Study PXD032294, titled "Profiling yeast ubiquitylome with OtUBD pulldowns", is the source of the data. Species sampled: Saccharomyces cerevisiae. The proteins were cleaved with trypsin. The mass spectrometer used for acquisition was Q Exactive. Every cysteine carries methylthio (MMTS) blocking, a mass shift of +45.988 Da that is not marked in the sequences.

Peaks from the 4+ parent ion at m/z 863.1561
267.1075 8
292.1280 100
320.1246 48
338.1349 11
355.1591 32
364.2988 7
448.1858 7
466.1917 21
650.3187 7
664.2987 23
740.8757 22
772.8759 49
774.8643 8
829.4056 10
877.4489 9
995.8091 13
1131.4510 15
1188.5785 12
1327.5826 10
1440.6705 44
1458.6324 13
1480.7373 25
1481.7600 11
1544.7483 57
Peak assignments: {"650.3187": "y5", "877.4489": "y7 +NL", "1188.5785": "y10 +SSH", "1544.7483": "y14", "772.8759": "y14^2", "829.4056": "y15^2 +I", "338.1349": "b3 +SSY", "466.1917": "b4 +Q", "1480.7373": "y14-CH4SO", "740.8757": "y14-CH4SO^2", "320.1246": "b3-H2O", "448.1858": "b4-H2O", "267.1075": "internal EH", "292.1280": "internal YQ"}
Best match: SSYQPVSTTNFEHENAIPTASSSHNLLM[+15.9949]SQR, 60%; something unlisted, 40%
Observed mass: 3448.595 Da